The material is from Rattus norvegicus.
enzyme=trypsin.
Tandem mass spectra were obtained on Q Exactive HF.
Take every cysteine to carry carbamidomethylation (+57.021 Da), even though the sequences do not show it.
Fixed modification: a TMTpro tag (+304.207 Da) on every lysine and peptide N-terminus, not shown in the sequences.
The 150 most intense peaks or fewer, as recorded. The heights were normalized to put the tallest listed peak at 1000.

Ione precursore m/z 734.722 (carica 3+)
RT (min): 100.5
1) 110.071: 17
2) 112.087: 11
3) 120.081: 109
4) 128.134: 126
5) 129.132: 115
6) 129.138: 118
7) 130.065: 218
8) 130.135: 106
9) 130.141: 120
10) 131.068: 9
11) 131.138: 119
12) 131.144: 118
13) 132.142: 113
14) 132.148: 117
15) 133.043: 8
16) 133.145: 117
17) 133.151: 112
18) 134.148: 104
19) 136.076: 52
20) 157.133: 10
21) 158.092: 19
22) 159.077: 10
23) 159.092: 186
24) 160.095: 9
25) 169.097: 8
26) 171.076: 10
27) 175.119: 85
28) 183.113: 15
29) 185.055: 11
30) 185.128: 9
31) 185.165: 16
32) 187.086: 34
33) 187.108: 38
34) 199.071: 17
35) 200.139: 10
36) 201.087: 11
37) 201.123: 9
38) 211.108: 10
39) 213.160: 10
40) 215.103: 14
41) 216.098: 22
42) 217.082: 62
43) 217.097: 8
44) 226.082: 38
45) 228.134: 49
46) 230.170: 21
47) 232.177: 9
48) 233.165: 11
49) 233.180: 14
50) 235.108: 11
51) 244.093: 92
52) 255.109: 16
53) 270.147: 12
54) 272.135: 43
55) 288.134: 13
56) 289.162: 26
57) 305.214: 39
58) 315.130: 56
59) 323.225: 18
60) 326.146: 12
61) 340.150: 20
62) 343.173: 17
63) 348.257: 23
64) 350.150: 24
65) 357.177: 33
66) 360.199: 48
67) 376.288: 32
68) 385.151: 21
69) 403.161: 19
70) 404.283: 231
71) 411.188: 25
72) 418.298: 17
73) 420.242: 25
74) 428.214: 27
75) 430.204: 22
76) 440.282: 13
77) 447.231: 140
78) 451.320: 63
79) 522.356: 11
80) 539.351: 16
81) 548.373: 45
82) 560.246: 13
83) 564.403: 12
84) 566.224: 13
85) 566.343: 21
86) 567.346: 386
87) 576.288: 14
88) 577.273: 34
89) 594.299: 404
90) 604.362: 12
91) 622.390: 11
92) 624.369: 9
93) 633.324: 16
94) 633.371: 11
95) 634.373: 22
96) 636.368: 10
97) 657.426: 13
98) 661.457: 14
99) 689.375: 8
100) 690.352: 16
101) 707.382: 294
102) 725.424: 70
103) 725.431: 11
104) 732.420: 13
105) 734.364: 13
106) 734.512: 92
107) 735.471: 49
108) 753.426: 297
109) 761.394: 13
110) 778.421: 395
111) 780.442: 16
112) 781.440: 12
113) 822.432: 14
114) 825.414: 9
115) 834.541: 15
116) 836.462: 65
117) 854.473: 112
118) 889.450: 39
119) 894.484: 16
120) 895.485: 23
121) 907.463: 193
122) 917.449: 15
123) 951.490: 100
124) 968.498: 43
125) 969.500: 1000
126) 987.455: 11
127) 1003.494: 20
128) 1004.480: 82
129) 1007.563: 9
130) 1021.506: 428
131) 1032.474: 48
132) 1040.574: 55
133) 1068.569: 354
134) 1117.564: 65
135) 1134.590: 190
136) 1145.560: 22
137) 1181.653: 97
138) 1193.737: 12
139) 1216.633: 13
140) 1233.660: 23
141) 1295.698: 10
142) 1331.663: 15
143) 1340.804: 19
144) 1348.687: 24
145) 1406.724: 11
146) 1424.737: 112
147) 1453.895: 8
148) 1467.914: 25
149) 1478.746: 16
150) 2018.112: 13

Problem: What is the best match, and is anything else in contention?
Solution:
1) VYWTDVLNEAIFSANR (prob. 99%)

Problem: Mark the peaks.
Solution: y1 175.119 | y2 289.162 | y3 360.199 | y4 447.231 | y5 594.299 | y6 707.382 | y7 778.421 | y8 907.463 | y9 1021.506 | y10 1134.590 | y11 1233.660 | y12 1348.687 | b1 404.283 | b2 567.346 | b3 753.426 | b4 854.473 | b5 969.500 | b6 1068.569 | b7 1181.653 | b8 1295.698 | b9 1424.737 | y1-NH3 158.092 | y2-NH3 272.135 | y3-NH3 343.173 | y4-NH3 430.204 | y5-H2O 576.288 | y5-NH3 577.273 | y6-H2O 689.375 | y6-NH3 690.352 | y7-NH3 761.394 | y8-H2O 889.450 | y9-H2O 1003.494 | y9-NH3 1004.480 | y10-NH3 1117.564 | y11-NH3 1216.633 | y12-NH3 1331.663 | b4-H2O 836.462 | b5-H2O 951.490 | b9-H2O 1406.724 | b10-NH3 1478.746 | a1 376.288 | a2 539.351 | a3 725.424 | a6 1040.574 | AI-CO internal 157.133 | SA internal 159.077 | AI internal 185.128 | VL-CO internal 185.165 | DV-CO internal 187.108 | TD-H2O internal 199.071 | LN-CO internal 200.139 | EA internal 201.087 | VL internal 213.160 | DV internal 215.103 | NE-CO internal 216.098 | TD internal 217.082 | FS-H2O internal 217.097 | NE-H2O internal 226.082 | LN internal 228.134 | FS internal 235.108 | NE internal 244.093 | WT internal 288.134 | NEA internal 315.130 | YW internal 350.150 | LNE internal 357.177 | WTD-H2O internal 385.151 | WTD internal 403.161 | LNEA internal 428.214 | YWTD internal 566.224 | imm(R-NH3) 112.087 | imm(F) 120.081 | imm(Y) 136.076 | imm(W) 159.092 | intact tag 305.214 | reporter 128.134 | reporter 129.132 | reporter 129.138 | reporter 130.135 | reporter 130.141 | reporter 131.138 | reporter 131.144 | reporter 132.142 | reporter 132.148 | reporter 133.145 | reporter 133.151 | reporter 134.148 | imm(W) iso1 160.095

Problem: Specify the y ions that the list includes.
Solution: y1, y2, y3, y4, y5, y6, y7, y8, y9, y10, y11 and y12.

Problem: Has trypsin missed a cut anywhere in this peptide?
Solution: Missed sites: 0.

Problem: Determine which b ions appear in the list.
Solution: b1, b2, b3, b4, b5, b6, b7, b8 and b9.